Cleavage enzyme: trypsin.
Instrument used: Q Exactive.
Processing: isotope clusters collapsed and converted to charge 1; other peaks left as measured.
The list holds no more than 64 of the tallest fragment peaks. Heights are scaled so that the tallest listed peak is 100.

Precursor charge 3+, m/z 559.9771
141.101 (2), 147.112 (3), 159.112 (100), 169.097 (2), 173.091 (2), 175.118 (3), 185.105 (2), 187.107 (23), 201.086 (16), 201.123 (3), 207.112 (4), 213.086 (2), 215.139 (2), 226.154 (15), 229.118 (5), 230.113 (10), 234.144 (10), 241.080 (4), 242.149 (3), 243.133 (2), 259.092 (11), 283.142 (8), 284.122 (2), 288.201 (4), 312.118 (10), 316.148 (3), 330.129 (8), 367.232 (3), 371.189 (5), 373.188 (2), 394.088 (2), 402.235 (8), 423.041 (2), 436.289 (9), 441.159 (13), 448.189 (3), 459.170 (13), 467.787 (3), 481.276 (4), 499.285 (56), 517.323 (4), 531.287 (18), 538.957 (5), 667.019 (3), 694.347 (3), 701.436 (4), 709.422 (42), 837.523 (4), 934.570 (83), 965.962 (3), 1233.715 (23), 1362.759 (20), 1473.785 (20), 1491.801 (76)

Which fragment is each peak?
147.11 y(1), 159.11 a(2), 169.10 b(2)-H2O, 173.09 int(EA-CO), 187.11 b(2), 201.09 int(EA), 201.12 int(VE-CO), 226.15 int(PK), 229.12 int(VE), 234.14 y(2), 241.08 int(EE-H2O), 259.09 int(EE), 312.12 int(EEA-H2O), 316.15 b(3), 330.13 int(EEA), 402.24 y(4), 436.29 int(PKPL), 459.17 int(EEAE), 467.79 y(9)++, 481.28 y(5)-H2O, 499.29 y(5), 517.32 y(10)++, 709.42 y(7), 837.52 y(8), 934.57 y(9), 1233.72 y(12), 1362.76 y(13), 1473.79 y(14)-H2O, 1491.80 y(14)

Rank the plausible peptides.
SVEEAEVPKPLPPASK 90%

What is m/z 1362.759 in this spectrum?
Peak m/z 1362.759 -> y(13): the last 13 residues (EAEVPKPLPPASK), charge 1+.